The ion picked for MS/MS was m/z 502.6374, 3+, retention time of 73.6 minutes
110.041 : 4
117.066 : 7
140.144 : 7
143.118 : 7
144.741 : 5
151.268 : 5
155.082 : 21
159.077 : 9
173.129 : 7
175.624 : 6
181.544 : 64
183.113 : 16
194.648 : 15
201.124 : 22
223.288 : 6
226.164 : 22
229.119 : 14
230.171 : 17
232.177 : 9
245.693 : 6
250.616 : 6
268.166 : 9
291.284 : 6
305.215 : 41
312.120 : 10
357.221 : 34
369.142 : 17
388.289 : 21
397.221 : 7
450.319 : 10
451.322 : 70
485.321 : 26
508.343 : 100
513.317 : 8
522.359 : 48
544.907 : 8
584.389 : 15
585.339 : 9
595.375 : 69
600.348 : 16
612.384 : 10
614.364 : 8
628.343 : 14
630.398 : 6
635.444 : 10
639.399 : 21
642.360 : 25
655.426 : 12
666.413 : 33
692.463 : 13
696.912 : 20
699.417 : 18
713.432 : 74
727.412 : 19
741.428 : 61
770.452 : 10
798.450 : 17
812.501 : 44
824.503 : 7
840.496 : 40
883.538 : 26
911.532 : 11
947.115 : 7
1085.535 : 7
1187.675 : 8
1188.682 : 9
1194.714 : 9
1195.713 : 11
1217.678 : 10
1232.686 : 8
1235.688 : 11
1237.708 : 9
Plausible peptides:
- IDSIRGVVASGK(tmtpro) 99%
Modified residues: a TMTpro tag on K12; Calculated mass: 1504.8898 Da; Mass error: +0.4 ppm; Share of listed intensity explained: 52%; Backbone bonds with an ion: 9 of 11; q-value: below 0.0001; Protein match: MAGUK p55 subfamily member 2 (Mpp2, Q9WV34); Taxon: Mus musculus; Observed mass: 1504.890 Da; Order taken from the database: S3-R5
Marked peaks:
201.124  a2+
226.164  y1++
229.119  b2+
305.215  tag ion
451.322  y1+
508.343  y2+
585.339  b5+
595.375  y3+
614.364  a6+
630.398  y10-H2O++
639.399  y10++
642.360  b6+
666.413  y4+
696.912  y11++
713.432  a7+
741.428  b7+
812.501  a8+
840.496  b8+
883.538  a9+
911.532  b9+

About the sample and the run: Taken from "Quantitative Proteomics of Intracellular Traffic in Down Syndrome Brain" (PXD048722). Source organism: Mus musculus. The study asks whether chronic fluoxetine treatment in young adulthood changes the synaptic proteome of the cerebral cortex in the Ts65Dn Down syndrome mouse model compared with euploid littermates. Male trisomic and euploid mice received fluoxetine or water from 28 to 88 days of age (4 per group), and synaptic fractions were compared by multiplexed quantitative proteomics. Sample details: strain: Ts65Dn x B6C3F1 offspring; material: cerebral cortex synaptic fraction; extract: Triton-insoluble synaptic fraction. For digestion, trypsin was used. Instrument | Orbitrap Fusion.